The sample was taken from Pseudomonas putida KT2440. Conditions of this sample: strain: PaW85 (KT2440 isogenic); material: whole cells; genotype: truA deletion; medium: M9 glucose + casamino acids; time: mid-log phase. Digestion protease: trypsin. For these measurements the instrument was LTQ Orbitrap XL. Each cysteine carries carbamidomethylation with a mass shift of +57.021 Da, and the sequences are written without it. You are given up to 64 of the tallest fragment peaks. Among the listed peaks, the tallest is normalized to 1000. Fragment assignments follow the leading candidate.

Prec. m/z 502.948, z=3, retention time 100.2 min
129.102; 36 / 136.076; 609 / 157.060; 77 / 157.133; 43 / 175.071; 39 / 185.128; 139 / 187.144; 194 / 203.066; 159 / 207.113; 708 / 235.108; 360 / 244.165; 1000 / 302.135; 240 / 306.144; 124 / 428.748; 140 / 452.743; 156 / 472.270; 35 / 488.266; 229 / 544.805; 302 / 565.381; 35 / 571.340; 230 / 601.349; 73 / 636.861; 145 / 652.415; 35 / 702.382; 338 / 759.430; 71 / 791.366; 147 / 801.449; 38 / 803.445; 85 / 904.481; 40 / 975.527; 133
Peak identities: a2 = 207.113, Imm-Y = 136.076, b2 = 235.108, y11++ = 544.805, y10++ = 488.266, y9++ = 452.743, y13++ = 636.861, internal AL = 185.128, y10 = 975.527, b3 = 306.144, y8 = 803.445, y12++ = 601.349, internal AL-CO = 157.133, y9 = 904.481
ID: AYALLATSADKGAVR - 90%
Chemical formula: C66H111N19O21
Theoretical neutral mass: 1505.8202 Da
Explained intensity: 53%
Bonds covered: 6 of 14
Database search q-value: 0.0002
Protein match: Dihydroxy-acid dehydratase (ilvD, Q88CQ2)
Position in protein: 591-605
Protein's organism: Pseudomonas putida
Stretches of unproven order: A1-Y2, S8-R15
Probable co-eluting peptide: SDVMVLDPK [z=2] - b2 = 203.066, y2 = 244.165, b3 = 302.135, y5 = 571.340, y6 = 702.382, y7 = 801.449